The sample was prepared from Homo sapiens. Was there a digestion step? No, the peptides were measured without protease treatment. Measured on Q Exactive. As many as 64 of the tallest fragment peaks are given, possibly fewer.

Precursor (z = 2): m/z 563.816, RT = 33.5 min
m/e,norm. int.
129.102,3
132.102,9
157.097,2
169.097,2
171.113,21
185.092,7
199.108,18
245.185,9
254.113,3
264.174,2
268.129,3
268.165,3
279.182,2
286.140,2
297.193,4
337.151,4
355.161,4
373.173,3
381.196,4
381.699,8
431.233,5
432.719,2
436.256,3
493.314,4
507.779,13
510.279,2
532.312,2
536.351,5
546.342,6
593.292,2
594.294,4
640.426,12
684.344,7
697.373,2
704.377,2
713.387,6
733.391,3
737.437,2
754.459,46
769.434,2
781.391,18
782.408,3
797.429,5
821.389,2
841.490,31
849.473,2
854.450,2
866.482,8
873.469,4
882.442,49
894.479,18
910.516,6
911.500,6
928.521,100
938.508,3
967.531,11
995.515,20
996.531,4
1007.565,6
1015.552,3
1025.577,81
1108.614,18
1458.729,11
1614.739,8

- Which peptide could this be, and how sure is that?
  TPSSPRAGQLL
Confidence in the match: 99%
Could also be: none in contention

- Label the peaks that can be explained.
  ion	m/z
y9	928.521
y10	1025.577
b9	882.442
y7	754.459
y8	841.490
a2	171.113
b2	199.108
y1	132.102
y2	245.185
PS internal	185.092
y10-H2O	1007.565
y9-NH3	911.500
y9-H2O	910.516
b4-H2O	355.161
b3-H2O	268.129
b4	373.173
a9	854.450
y7-NH3	737.437
b3	286.140
PRAGQ internal	510.279
PS-CO internal	157.097
b9-H2O 2+	432.719

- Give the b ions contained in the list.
  b2, b3, b4 and b9.

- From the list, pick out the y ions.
  y1, y2, y7, y8, y9 and y10.